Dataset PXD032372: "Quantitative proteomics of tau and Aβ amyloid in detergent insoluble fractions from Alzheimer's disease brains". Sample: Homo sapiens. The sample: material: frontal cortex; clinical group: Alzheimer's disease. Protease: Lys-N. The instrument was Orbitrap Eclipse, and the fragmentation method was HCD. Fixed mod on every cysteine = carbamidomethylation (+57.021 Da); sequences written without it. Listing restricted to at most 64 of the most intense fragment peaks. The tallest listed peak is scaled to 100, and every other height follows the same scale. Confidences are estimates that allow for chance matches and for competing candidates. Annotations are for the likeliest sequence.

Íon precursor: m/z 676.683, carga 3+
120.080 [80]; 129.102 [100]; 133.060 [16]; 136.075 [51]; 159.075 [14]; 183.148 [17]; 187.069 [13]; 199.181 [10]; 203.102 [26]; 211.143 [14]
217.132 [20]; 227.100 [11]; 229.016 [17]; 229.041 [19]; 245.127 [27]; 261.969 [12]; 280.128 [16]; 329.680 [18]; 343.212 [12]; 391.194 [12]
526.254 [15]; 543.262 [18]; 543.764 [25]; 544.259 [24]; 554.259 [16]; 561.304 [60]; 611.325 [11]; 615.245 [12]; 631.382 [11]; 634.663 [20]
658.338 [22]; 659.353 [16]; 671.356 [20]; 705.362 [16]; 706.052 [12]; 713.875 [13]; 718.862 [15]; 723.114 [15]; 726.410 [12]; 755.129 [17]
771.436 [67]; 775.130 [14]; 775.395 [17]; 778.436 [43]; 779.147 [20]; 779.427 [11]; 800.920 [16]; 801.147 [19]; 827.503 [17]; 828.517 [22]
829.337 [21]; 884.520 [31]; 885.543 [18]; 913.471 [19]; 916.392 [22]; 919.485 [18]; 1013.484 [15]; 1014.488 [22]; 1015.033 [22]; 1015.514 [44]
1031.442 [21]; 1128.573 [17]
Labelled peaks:
- 203.102: y2 +SP
- 554.259: y5 +HVD
- 1031.442: y9
- 561.304: b5
- 329.680: b6²⁺ +P
- 771.436: b7 +I
- 884.520: b8 +L
- 913.471: b16²⁺
- 120.080: F immonium
Possible identities:
1. KTSPFPILLSFENHVDSP | 0.90
Chemical formula: C94H142N22O28; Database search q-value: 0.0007; Source protein: 1-phosphatidylinositol 4,5-bisphosphate phosphodiesterase beta-1 (PLCB1, Q9NQ66); Residues: 401-418; Protein's organism: Homo sapiens